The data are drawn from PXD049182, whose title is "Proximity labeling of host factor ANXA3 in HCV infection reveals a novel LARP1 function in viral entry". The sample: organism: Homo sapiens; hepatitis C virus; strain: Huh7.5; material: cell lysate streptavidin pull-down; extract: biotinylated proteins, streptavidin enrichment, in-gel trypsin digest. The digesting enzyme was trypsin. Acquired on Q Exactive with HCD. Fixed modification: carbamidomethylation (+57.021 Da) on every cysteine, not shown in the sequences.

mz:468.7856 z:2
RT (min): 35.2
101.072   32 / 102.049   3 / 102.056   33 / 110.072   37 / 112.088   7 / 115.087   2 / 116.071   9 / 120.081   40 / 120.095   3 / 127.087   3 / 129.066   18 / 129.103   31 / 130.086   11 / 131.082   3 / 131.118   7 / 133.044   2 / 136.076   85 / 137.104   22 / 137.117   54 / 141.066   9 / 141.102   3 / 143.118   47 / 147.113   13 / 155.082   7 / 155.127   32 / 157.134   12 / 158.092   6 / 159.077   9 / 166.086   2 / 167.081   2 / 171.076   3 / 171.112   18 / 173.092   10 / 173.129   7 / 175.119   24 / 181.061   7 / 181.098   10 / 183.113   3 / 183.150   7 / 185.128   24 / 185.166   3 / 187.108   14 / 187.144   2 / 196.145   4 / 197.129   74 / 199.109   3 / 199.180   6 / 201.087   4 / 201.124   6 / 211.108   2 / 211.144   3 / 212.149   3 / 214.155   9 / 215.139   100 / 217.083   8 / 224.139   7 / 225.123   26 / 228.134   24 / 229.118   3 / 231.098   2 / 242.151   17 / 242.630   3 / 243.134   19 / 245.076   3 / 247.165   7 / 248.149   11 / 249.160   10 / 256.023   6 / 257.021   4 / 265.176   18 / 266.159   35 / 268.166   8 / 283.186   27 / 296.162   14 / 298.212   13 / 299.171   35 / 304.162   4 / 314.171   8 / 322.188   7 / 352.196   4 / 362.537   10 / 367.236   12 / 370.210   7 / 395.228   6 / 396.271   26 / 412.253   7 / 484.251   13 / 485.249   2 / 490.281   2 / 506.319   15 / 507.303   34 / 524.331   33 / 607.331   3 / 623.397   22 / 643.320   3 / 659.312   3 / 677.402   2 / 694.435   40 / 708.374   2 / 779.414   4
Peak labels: 101.072 [Imm-Q]; 102.056 [a1]; 137.117 [y1-H2O]; 155.127 [y1]; 215.139 [a2]; 225.123 [b2-H2O]; 243.134 [b2]; 265.176 [y2-H2O]; 266.159 [y2-NH3]; 283.186 [y2]; 296.162 [b3-H2O]; 299.171 [internal AVQ]; 314.171 [b3]; 370.210 [internal QIQ]; 395.228 [b4-H2O]; 396.271 [y3]; 412.253 [internal LAVQ]; 506.319 [y4-H2O]; 507.303 [y4-NH3]; 524.331 [y4]; 623.397 [y5]; 677.402 [y6-NH3]; 694.435 [y6]
Match: ELAVQIQK(+8.01) (prob. 99%)
Formula: C35[13C]6H73N9[15N]2O13
Calculated monoisotopic mass: 935.5531 Da
Precursor error: +3.8 ppm
Share of listed intensity explained: 43%
Bond coverage: 6 of 7
From protein: Eukaryotic initiation factor 4A-III (EIF4A3, P38919)
Position in protein: 117-124
Observed mass: 935.557 Da